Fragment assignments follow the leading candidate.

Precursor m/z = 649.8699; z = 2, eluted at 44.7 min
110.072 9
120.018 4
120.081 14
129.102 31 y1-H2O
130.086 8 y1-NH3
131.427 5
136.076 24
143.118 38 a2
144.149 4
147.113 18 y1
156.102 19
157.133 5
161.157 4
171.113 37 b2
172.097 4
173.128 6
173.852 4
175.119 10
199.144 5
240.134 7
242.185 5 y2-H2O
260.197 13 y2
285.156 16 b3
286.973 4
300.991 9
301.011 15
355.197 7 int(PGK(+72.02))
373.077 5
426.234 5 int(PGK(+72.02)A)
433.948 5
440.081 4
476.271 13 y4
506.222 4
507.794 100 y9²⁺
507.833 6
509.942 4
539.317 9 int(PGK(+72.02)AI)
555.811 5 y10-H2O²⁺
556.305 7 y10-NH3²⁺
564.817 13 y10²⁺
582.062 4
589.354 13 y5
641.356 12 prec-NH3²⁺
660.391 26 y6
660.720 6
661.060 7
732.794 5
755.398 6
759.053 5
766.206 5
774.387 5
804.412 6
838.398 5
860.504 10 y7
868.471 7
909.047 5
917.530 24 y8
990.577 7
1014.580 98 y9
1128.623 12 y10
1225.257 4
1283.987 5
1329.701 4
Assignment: GLNPGK(+72.02)AISEIK [highly likely, 90%]
Mods: lactylation on K6
Molecular formula: C57H99N15O19
Error: +0.8 ppm
Matched intensity: 66%
Bonds covered: 9 of 11
Measured neutral mass: 1297.725 Da

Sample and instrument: This one is from Frankliniella sp. BIOUG14947-G11. Protease: trypsin. Instrument used: Q Exactive HF. Fragmentation used: HCD.